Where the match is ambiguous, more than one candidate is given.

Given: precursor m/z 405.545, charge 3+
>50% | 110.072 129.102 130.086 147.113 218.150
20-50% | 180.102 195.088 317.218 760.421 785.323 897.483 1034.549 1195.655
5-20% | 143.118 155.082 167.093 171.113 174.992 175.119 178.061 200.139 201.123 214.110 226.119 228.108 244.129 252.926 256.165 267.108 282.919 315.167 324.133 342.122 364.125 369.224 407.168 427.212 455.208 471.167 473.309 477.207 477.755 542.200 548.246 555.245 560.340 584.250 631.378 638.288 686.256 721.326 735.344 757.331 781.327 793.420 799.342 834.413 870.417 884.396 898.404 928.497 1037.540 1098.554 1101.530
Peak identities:
147.113  y1
218.150  y2
317.218  y3
473.309  y5
560.340  y6
631.378  y7
760.421  y8
897.483  y9
477.755  y10++
1101.530  y11
455.208  b4
228.108  b4++
584.250  b5
799.342  b8
898.404  b9
129.102  y1-H2O
130.086  y1-NH3
200.139  y2-H2O
201.123  y2-NH3
1037.540  y11-CH4SO
735.344  b8-CH4SO
781.327  b8-H2O
834.413  b9-CH4SO
427.212  a4
870.417  a9
143.118  int VA-CO
167.093  int GH-CO
171.113  int VA
195.088  int GH
226.119  int SGV-H2O
244.129  int SGV
256.165  int GVV
267.108  int HE
315.167  int ASGV
324.133  int GHE
342.122  int M[Oxidation]GH
471.167  int M[Oxidation]GHE
110.072  immonium H
What it could be:
#1 IM[Oxidation]GHEASGVVAK: 99%
Share of listed intensity explained: 70% | Backbone bonds with an ion: 11 of 11 | Observed mass: 1213.613 Da | Specificity: one end was not made by the enzyme | Order not fixed by the main ion series: none

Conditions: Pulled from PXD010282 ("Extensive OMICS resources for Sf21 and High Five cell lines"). Species listed for the study: Spodoptera frugiperda and Trichoplusia ni. The sample: strain: Sf21; material: cells; extract: tryptic peptides, high pH reversed-phase prefractionated; method: MaxQuant Andromeda peak list, HCD FTMS. Enzyme: trypsin. Peaks come from MaxQuant's processed lists, in which most multiply charged fragments are given as 1+.